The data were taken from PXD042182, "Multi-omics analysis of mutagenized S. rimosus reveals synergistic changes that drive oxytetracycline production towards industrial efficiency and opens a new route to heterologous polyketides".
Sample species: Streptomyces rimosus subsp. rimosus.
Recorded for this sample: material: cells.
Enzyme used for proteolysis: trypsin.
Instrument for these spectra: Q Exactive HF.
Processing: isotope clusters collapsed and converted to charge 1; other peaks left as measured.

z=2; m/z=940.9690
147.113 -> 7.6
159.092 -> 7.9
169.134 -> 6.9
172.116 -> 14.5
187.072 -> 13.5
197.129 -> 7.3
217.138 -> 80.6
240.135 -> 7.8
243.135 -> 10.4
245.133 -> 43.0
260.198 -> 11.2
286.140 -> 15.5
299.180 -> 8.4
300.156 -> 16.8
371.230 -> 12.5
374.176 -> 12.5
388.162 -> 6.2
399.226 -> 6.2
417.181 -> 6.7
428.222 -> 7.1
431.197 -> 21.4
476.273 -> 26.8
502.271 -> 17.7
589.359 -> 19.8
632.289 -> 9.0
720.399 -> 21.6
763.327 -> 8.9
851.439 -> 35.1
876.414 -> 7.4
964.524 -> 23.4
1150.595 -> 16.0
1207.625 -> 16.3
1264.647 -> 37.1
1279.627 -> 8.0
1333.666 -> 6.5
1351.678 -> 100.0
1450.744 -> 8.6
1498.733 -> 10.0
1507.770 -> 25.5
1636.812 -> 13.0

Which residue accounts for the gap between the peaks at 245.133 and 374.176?
Taking the difference yields 129.043, in agreement with glutamate (E), residue mass 129.043.

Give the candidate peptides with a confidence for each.
MLEGVSGGWIMMLSELK
Confidence: 99%

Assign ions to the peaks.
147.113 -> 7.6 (y1)
159.092 -> 7.9 (W immonium)
169.134 -> 6.9 (n/a)
172.116 -> 14.5 (n/a)
187.072 -> 13.5 (internal-EG)
197.129 -> 7.3 (n/a)
217.138 -> 80.6 (a2)
240.135 -> 7.8 (n/a)
243.135 -> 10.4 (internal-LE)
245.133 -> 43.0 (b2)
260.198 -> 11.2 (y2)
286.140 -> 15.5 (internal-EGV)
299.180 -> 8.4 (n/a)
300.156 -> 16.8 (internal-LEG)
371.230 -> 12.5 (y3-18)
374.176 -> 12.5 (b3)
388.162 -> 6.2 (internal-SGGW)
399.226 -> 6.2 (internal-LEGV)
417.181 -> 6.7 (n/a)
428.222 -> 7.1 (n/a)
431.197 -> 21.4 (b4)
476.273 -> 26.8 (y4)
502.271 -> 17.7 (n/a)
589.359 -> 19.8 (y5)
632.289 -> 9.0 (n/a)
720.399 -> 21.6 (y6)
763.327 -> 8.9 (n/a)
851.439 -> 35.1 (y7)
876.414 -> 7.4 (n/a)
964.524 -> 23.4 (y8)
1150.595 -> 16.0 (y9)
1207.625 -> 16.3 (y10)
1264.647 -> 37.1 (y11)
1279.627 -> 8.0 (n/a)
1333.666 -> 6.5 (y12-18)
1351.678 -> 100.0 (y12)
1450.744 -> 8.6 (y13)
1498.733 -> 10.0 (n/a)
1507.770 -> 25.5 (y14)
1636.812 -> 13.0 (y15)

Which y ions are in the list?
y1, y2, y4, y5, y6, y7, y8, y9, y10, y11, y12, y13, y14 and y15.